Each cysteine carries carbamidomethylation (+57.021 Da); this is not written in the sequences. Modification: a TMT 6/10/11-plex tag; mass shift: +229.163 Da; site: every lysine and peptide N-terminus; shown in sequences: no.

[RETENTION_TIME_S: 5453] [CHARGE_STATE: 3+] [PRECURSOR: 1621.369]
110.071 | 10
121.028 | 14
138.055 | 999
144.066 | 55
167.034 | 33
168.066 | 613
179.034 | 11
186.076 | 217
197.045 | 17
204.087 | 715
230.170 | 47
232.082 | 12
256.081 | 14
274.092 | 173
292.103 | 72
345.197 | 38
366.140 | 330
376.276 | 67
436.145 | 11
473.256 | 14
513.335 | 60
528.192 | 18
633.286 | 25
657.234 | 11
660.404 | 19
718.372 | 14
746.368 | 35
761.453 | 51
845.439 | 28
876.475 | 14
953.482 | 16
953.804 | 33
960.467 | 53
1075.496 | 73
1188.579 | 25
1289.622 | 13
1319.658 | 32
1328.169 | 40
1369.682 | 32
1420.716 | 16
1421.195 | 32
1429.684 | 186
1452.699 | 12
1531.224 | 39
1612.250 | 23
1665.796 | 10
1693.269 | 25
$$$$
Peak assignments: none made
Suggested sequence: unassigned
Neutral mass: 4861.085 Da

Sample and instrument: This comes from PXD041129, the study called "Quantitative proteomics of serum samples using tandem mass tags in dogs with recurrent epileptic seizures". Material from Canis lupus was analysed. The sample: material: serum. Proteins were cut into peptides with trypsin. The measurements were made on Q Exactive.